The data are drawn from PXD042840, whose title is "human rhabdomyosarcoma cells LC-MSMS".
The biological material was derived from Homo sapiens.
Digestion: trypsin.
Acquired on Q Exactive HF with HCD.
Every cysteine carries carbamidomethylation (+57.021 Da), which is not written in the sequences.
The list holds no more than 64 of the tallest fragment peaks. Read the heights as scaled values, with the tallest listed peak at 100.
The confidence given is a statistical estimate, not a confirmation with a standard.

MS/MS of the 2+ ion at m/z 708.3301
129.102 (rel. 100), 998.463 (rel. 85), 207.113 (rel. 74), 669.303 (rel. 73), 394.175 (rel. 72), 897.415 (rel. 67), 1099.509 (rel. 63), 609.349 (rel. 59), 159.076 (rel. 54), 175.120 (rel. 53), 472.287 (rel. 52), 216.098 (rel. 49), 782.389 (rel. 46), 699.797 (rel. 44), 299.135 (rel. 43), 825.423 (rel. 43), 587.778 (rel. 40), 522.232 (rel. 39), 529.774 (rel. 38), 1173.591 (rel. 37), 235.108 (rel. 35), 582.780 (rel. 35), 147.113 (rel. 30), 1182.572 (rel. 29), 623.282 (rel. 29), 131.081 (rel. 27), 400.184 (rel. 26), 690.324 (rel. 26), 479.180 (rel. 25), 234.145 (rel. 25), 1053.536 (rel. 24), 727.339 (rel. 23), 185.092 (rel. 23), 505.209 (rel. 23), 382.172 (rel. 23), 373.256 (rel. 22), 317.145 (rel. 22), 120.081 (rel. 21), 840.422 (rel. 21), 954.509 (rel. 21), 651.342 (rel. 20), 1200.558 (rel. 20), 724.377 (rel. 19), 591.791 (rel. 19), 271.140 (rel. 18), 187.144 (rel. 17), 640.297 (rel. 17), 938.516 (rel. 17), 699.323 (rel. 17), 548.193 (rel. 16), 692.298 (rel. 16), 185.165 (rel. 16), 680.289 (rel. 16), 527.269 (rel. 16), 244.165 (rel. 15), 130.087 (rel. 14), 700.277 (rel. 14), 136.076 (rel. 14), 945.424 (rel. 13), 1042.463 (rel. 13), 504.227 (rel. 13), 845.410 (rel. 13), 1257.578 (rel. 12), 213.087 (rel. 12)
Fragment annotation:
147.113,y1 +K
234.145,y2 +S
394.175,y3 +C
522.232,y4 +Q
669.303,y5 +F
782.389,y6 +L
897.415,y7 +D
998.463,y8 +T
1099.509,y9 +T
1200.558,y10 +T
1257.578,y11 +G
159.076,b2 +TG
216.098,b3 +G
317.145,b4 +T
129.102,y1-H2O
130.087,y1-NH3
504.227,y4-H2O
505.209,y4-NH3
299.135,b4-H2O
400.184,b5-H2O
131.081,a2
699.323,p-H2O 2+
120.081,F immonium
Suggested sequence: TGGTTTDLFQCSK 99%
PTMs: only the fixed ones; Chemical formula: C58H94N16O23S; Calculated mass: 1414.6398 Da; Backbone bonds with an ion: 11 of 12; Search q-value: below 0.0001; Source protein: Transcription elongation factor A protein 3 (TCEA3, O75764); Precursor neutral mass: 1414.646 Da; Residues whose order the peaks leave open: T1-G2